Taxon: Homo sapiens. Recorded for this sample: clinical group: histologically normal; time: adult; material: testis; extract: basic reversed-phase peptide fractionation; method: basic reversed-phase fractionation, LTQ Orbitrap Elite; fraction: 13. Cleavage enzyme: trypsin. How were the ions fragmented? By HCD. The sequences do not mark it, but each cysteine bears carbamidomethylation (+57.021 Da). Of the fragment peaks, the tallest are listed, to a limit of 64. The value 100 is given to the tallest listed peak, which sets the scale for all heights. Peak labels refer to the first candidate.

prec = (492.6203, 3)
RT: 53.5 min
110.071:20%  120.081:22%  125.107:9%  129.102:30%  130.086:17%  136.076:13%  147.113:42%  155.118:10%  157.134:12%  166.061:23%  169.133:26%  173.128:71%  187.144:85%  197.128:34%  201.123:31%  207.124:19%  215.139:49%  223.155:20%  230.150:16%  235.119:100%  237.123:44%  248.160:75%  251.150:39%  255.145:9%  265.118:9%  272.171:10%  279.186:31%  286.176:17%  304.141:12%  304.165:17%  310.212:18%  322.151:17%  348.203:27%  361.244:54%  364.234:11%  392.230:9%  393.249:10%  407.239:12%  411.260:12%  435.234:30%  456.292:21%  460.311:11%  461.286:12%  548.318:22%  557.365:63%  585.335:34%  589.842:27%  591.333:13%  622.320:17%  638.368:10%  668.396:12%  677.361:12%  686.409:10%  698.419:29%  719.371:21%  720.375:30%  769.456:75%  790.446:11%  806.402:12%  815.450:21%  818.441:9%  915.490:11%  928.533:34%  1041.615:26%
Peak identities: 248.160 y2+; 173.128 a2+; 557.365 y5+; 361.244 y3+; 147.113 y1+; 928.533 y8+; 201.123 b2+; 279.186 y5++; 129.102 y1-H2O+; 435.234 b4+; 348.203 internal PHL; 589.842 y10++; 1041.615 y9+; 548.318 b5+; 719.371 internal PHLLEE; 815.450 y7+; 110.071 imm H; 310.212 internal PVI; 322.151 internal SPH; 130.086 y1-NH3+; 230.150 y2-H2O+; 461.286 internal PHLL; 668.396 y6-H2O+; 304.141 internal SPH-H2O; 407.239 a4+; 411.260 internal PVIT; 790.446 b7+; 364.234 internal HLL; 460.311 y4+; 686.409 y6+; 638.368 y11++
Hits:
- LSPHLLEEPVITK, 99%
Mods: none | Calculated monoisotopic mass: 1474.8395 Da | Intensity explained: 49% | Bonds covered: 11 of 12 | From protein: ATP-dependent RNA helicase TDRD9 (TDRD9, Q8NDG6) | Protein positions: 338-350 | Organism: Homo sapiens | Order taken from the database: L1-S2